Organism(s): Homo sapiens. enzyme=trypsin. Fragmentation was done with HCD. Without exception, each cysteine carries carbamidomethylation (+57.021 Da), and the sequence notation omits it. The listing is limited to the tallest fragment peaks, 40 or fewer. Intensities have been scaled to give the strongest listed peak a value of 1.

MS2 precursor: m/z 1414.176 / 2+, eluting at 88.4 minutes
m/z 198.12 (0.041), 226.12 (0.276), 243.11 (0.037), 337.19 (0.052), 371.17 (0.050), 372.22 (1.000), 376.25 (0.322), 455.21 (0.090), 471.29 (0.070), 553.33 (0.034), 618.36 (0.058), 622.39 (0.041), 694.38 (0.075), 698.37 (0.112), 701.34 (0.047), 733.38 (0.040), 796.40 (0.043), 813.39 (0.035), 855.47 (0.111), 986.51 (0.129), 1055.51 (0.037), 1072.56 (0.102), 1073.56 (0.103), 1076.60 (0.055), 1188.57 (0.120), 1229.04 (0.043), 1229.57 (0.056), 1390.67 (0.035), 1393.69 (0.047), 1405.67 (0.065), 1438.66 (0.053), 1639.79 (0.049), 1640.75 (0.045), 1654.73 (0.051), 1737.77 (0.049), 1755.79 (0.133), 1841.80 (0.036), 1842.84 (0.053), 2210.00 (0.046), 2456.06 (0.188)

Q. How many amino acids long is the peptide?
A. 25 amino acid residues.

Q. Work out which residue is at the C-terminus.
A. Lysine, written K.

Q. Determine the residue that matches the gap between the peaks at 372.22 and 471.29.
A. They sit 99.07 apart, and that matches valine (V) (residue mass 99.07).

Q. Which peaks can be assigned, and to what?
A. 372.22: y3 +PQK, 471.29: y4 +V, 618.36: y5 +F, 733.38: y6 +D, 1072.56: y9 +PLE, 1639.79: y14, 1229.04: y21 2+, 855.47: b8, 986.51: b9 +M, 1073.56: b10 +S, 1188.57: b11 +D, 1438.66: b13 +SY, 1654.73: b15 +SE, 1755.79: b16 +T, 2210.00: b20, 553.33: b6-H2O, 1737.77: b16-H2O, 1405.67: precursor-NH3 2+, 198.12: int. PQ-CO, 226.12: int. PQ, 455.21: int. PLED, 701.34: int. PLEDFV

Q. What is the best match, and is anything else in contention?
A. IGTVSIFHMSDSYSETPLEDFVPQK (0.99)

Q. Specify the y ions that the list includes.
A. y3, y4, y5, y6, y9, y14 and y21.

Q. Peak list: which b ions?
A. b8, b9, b10, b11, b13, b15, b16 and b20.

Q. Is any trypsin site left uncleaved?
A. Missed sites: 0.

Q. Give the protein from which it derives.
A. Protein RRP5 homolog (PDCD11, Q14690), residues 1255 to 1279.